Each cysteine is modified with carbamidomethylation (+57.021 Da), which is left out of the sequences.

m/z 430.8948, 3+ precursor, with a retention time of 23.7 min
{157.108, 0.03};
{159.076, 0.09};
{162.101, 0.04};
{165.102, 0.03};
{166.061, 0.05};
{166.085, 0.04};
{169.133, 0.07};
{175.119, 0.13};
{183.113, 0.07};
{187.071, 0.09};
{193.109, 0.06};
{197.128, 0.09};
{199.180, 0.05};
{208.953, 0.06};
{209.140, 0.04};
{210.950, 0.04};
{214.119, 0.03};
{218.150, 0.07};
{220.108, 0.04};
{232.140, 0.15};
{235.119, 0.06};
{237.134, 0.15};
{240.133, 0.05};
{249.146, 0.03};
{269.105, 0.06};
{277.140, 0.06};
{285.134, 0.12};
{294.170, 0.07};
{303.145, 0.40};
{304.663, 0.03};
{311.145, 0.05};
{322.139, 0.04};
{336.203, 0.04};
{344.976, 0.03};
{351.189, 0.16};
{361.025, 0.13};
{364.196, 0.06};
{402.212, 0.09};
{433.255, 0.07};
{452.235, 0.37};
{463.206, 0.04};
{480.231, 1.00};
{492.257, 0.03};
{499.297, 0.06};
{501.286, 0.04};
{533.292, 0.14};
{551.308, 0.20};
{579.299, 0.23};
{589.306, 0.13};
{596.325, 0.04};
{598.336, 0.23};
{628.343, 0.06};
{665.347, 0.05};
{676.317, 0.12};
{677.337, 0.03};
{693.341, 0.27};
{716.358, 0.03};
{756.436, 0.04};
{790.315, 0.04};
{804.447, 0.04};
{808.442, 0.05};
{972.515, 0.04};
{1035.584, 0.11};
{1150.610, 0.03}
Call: RHGEVNPVVHF
Conf.: firm
Molecular formula: C58H87N19O15 | Theoretical neutral mass: 1289.6629 Da | Precursor mass error: -0.3 ppm | Explained intensity: 64% | Cleavages seen: 9 of 10 | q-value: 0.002 | Measured neutral mass: 1289.663 Da | Specificity: one end was not made by the enzyme
Peaks accounted for:
480.231  b4
303.145  y2
452.235  a4
693.341  b6
579.299  b5
598.336  y5
551.308  a5
351.189  b3
237.134  int(VH)
285.134  y2-H2O
676.317  b6-NH3
402.212  y3
197.128  int(PV)
159.076  int(GE-CO)
187.071  int(GE)
433.255  int(PVVH)
294.170  b2
169.133  int(PV-CO)
277.140  b2-NH3
665.347  a6
501.286  y4
166.085  y1
336.203  int(VVH)
209.140  int(VH-CO)
463.206  b4-NH3
214.119  int(VN)

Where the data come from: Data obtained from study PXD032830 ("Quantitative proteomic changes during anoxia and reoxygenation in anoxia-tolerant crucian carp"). Sample conditions: organism: Carassius carassius. Proteins were digested with trypsin. Instrument = Q Exactive.